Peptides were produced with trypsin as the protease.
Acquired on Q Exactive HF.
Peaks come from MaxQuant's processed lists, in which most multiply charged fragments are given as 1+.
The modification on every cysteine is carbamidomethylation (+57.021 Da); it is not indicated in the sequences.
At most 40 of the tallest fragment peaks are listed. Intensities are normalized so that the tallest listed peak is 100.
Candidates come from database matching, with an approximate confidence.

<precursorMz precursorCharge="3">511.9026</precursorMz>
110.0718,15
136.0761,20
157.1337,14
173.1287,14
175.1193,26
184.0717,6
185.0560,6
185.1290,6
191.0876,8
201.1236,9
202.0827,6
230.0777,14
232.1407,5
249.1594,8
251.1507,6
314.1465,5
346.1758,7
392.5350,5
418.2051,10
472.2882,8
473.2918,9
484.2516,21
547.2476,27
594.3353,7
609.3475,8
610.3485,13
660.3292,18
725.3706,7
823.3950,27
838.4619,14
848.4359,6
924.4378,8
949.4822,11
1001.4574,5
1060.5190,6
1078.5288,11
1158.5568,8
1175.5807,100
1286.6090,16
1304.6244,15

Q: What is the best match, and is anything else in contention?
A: NDEPETASRPFDR
Conf.: confident

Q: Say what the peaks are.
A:
175.12 y1+
848.44 y7+
949.48 y8+
1078.53 y9+
1175.58 y10+
392.54 y10+++
1304.62 y11+
230.08 b2+
1060.52 y9-H2O+
1158.56 y10-NH3+
1286.61 y11-H2O+
202.08 a2+